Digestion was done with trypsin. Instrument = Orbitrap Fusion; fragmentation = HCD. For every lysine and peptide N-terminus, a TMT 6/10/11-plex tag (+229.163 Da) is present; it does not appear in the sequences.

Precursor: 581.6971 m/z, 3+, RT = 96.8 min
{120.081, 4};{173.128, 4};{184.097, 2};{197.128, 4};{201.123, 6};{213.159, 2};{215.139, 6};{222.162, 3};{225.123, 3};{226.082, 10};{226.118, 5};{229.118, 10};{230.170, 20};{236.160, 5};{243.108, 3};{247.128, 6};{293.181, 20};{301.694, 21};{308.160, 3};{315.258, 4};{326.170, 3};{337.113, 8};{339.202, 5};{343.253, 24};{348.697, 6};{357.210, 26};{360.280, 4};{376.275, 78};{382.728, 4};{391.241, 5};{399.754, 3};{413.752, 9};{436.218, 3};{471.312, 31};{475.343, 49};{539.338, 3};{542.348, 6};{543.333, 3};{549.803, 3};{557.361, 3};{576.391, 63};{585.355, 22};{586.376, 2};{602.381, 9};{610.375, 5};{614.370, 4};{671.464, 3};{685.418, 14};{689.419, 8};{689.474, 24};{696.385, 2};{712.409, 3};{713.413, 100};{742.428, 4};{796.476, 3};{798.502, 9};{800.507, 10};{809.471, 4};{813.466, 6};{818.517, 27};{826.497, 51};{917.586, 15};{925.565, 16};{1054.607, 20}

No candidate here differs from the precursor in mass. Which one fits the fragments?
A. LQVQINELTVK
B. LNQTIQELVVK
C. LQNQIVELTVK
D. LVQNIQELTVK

C: LQNQIVELTVK.

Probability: 0.99
Fragment assignments:
y1: 376.275
y2: 475.343
y3: 576.391
y4: 689.474
y5: 818.517
y6: 917.586
b1: 343.253
b2: 471.312
b3: 585.355
b4: 713.413
b5: 826.497
b6: 925.565
b7: 1054.607
y4-H2O: 671.464
y5-H2O: 800.507
b4-NH3: 696.385
b5-NH3: 809.471
a1: 315.258
a3: 557.361
a4: 685.418
a5: 798.502
int. TV-CO: 173.128
int. LT-H2O: 197.128
int. TV: 201.123
int. IV: 213.159
int. LT: 215.139
int. VE: 229.118
int. QN: 243.108
whole tag: 230.170